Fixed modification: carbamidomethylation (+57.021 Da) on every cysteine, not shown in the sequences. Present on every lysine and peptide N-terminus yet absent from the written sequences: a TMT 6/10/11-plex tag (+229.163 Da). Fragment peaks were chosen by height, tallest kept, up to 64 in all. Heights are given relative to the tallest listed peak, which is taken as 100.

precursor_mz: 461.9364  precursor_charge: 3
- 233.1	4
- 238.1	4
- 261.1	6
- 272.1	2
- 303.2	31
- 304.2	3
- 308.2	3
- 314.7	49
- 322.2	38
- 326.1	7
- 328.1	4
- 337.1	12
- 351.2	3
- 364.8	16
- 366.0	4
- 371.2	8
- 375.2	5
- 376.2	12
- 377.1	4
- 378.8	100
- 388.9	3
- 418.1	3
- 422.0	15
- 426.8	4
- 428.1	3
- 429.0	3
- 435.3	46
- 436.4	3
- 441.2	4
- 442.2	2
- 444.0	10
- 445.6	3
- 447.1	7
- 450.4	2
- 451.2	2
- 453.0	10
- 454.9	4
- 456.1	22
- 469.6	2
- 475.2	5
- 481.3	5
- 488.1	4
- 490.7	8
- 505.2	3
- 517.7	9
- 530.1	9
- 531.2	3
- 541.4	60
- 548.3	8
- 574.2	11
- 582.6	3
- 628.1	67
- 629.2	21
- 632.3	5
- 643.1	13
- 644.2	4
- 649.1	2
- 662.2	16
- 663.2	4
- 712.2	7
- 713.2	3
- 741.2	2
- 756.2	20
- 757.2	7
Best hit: YHLLPLDQR
Reliability: 0.99
Modifications: only the fixed ones; Formula: C61[13C]4H103N16[15N]O16; Theoretical neutral mass: 1382.7873 Da; Share of listed intensity explained: 58%; Cleavages seen: 4 of 8; Protein's organism: Mus musculus; Measured neutral mass: 1382.787 Da; Residues whose order the peaks leave open: Y1-H2, P5-D7, Q8-R9
Peak identities: 303.2 -> y2; 628.1 -> y5; 314.7 -> y5(2+); 741.2 -> y6; 530.1 -> b2; 643.1 -> b3; 322.2 -> b3(2+); 756.2 -> b4; 378.8 -> b4(2+); 541.4 -> b7(2+); 456.1 -> precursor-H2O(3+); 629.2 -> y5 isotope; 644.2 -> b3 isotope; 757.2 -> b4 isotope

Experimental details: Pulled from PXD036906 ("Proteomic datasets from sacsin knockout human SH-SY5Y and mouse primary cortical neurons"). The origin of the sample is Mus musculus. Protease: trypsin. Fragmentation: CID. Expect fragment mass errors of up to 0.5 m/z.